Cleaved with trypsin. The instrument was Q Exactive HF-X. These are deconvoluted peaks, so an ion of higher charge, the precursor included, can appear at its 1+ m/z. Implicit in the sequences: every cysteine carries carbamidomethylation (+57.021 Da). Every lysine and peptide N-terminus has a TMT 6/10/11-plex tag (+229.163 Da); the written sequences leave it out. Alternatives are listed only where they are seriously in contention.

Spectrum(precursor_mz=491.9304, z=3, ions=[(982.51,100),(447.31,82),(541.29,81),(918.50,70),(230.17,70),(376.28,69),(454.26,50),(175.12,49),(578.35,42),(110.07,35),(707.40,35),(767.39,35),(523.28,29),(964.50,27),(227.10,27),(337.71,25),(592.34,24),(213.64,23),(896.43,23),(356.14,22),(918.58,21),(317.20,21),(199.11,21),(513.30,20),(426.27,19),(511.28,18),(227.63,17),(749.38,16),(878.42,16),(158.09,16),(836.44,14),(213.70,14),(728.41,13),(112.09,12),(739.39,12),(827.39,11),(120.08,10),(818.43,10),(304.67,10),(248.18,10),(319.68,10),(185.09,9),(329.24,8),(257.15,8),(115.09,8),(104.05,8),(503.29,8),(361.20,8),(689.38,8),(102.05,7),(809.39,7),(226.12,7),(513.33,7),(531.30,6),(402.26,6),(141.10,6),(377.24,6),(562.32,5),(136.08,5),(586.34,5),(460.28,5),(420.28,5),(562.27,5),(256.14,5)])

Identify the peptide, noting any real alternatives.
SHSPEEMAK, 99%

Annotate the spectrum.
102.05 = Imm-E, 104.05 = Imm-M, 110.07 = Imm-H, 185.09 = internal-SP, 199.11 = internal-PE-CO, 227.10 = internal-PE, 227.63 = b2^2, 230.17 = intact tag, 317.20 = b1, 319.68 = b4^2, 356.14 = internal-PEE, 376.28 = y1, 426.27 = a2, 447.31 = y2, 454.26 = b2, 513.30 = a3, 523.28 = b3-H2O, 541.29 = b3, 578.35 = y3, 689.38 = y4-H2O, 707.40 = y4, 739.39 = a5, 749.38 = b5-H2O, 767.39 = b5, 818.43 = y5-H2O, 836.44 = y5, 878.42 = b6-H2O, 896.43 = b6

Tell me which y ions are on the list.
y1, y2, y3, y4 and y5.

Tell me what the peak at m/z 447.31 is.
At m/z 447.31: y2, corresponding to the last 2 residues (AK), charge 1+.